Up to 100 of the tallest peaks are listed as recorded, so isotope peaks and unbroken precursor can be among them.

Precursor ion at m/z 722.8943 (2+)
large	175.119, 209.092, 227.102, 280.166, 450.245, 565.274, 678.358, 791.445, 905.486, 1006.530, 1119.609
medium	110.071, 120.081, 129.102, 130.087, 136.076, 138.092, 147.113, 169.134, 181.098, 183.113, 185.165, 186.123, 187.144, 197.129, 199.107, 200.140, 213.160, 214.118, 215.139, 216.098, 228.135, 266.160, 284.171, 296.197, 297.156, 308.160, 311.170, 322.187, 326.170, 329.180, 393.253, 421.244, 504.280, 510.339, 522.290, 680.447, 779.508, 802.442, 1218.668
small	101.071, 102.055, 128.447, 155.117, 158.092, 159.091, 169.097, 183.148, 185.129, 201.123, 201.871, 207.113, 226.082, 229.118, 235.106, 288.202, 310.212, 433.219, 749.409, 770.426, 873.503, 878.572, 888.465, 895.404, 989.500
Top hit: EPVLTNIIDQFR, 0.99
Theoretical neutral mass: 1443.7722 Da | Intensity explained: 69% | Backbone bonds with an ion: 10 of 11 | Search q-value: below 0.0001 | Taxon: Bacillus subtilis | Observed mass: 1443.774 Da
Ion assignments:
ion	m/z
y8	1006.530
y7	905.486
y9	1119.609
y5	678.358
y3	450.245
y1	175.119
y6	791.445
y4	565.274
b2-18	209.092
b2	227.102
internal NI-28	200.140
internal PV	197.129
internal LT	215.139
imm F	120.081
a2	199.107
b3-18	308.160
b5-18	522.290
b4-18	421.244
internal NI	228.135
internal PV-28	169.134
y10	1218.668
b3	326.170
y2	322.187
internal LTN	329.180
internal VL-28	185.165
internal LT-28	187.144
internal TN	216.098
internal VL	213.160
internal LTN-18	311.170
imm Q	101.071
y3-17	433.219
internal ID	229.118
y7-17	888.465
y8-17	989.500
internal PVL	310.212
internal ID-28	201.123
y1-17	158.092
b7-18	749.409
a1	102.055

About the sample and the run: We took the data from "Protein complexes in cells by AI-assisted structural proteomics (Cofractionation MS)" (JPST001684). The sample material stems from Bacillus subtilis subsp. subtilis str. 168. Recorded for this sample: strain: 168. Proteolysis was carried out with trypsin. Spectrometer: Q Exactive.